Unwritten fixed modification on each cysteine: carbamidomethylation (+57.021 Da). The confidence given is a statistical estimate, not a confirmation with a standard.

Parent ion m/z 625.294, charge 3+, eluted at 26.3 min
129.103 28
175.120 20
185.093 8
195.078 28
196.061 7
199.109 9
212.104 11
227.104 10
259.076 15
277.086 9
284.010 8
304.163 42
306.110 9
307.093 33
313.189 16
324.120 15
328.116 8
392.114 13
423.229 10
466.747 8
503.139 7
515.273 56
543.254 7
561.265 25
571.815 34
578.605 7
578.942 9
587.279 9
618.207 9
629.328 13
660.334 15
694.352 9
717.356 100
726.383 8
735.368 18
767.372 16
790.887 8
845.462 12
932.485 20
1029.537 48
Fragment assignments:
| m/z | ion |
|---|---|
| 175.120 | y1 |
| 304.163 | y2 |
| 561.265 | y4 |
| 660.334 | y5 |
| 717.356 | y6 |
| 423.229 | y7^2+ |
| 932.485 | y8 |
| 466.747 | y8^2+ |
| 1029.537 | y9 |
| 515.273 | y9^2+ |
| 571.815 | y10^2+ |
| 629.328 | y11^2+ |
| 767.372 | y13^2+ |
| 587.279 | y15^3+ |
| 212.104 | b2 |
| 543.254 | y4-18 |
| 735.368 | y13-64^2+ |
| 195.078 | b2-17 |
| 324.120 | b3-17 |
| 185.093 | internal-PS |
| 199.109 | internal-PE-28 |
| 227.104 | internal-PE |
| 259.076 | internal-EM(+15.99)-18 |
| 277.086 | internal-EM(+15.99) |
| 313.189 | internal-PSK |
| 392.114 | internal-M(+15.99)ED |
| 618.207 | internal-PEM(+15.99)ED |
Call: NPEM(+15.99)EDLPSKGVQEER - 99%
Mods: oxidation on M4
Theoretical neutral mass: 1872.8524 Da
Species: Homo sapiens
Measured neutral mass: 1872.860 Da
Stretches of unproven order: M4-E5, Q13-E14

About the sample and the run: The material is from Homo sapiens. The digesting enzyme was trypsin. MS2 fragmentation method: HCD.